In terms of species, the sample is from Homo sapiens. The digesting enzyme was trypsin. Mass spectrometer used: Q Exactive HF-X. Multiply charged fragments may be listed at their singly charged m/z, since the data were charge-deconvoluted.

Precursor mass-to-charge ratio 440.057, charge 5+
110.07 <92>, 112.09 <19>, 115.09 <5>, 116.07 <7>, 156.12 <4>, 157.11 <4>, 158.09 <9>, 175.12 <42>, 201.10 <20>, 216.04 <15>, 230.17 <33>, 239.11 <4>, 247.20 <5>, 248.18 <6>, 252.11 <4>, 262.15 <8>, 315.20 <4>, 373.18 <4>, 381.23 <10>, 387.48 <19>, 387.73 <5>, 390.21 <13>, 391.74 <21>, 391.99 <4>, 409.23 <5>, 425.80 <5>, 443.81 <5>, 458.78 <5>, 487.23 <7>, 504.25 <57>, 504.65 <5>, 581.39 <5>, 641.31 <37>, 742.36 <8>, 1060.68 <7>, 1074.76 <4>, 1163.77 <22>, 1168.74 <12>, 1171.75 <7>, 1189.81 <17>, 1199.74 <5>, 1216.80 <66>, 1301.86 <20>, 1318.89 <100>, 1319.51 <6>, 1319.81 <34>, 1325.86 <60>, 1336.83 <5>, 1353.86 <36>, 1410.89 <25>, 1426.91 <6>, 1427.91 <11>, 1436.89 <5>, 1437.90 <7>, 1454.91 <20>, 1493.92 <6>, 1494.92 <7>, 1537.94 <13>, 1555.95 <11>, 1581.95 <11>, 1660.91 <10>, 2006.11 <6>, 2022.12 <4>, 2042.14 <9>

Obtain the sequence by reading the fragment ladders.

Precursor neutral mass is 2195.249 Da (m/z 440.057, charge state 5+).

y series, read from the C-terminus, starting from water plus a proton (19.018):
y1 175.12: +156.10 = R
y2 262.15: +87.03 = S
y3 390.21: +128.06 = Q
y4 504.25: +114.04 = N
y5 641.31: +137.06 = H
y6 742.36: +101.05 = T
Last y ion to whole peptide (MH+): 1453.90 = a gap that this step does not resolve

b series | from N-terminus | start H+ (1.007):
b? 1216.80: +1215.79 = a gap that this step does not resolve
b? 1353.86: +137.06 = H
b? 1454.91: +101.05 = T
b? 1555.95: +101.04 = T

What the steps support is [1215.79 Da]HTTHNQSR; they leave the rest open.

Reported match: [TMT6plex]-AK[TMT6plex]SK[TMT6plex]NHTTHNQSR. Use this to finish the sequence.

1215.79 Da is [TMT6plex]-AK[TMT6plex]SK[TMT6plex]N, whose residues add up to 1215.791.
Its calculated mass is 2195.249 Da, and the precursor gives 2195.249.

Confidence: 0.99
Explained peaks:
- 110.07: immonium H
- 1216.80: b5
- 1325.86: a6
- 504.25: y4
- 175.12: y1
- 641.31: y5
- 1353.86: b6
- 230.17: intact tag
- 1454.91: b7
- 112.09: immonium R-17
- 390.21: y3
- 1537.94: b8-18
- 1555.95: b8
- 158.09: y1-17
- 742.36: y6
- 262.15: y2
- 487.23: y4-17
- 1437.90: b7-18 iso1
- 1426.91: a7
- 1336.83: b6-17
- 1436.89: b7-18
- 239.11: HT internal
- 157.11: y1-18
- 252.11: NH internal
- 373.18: y3-17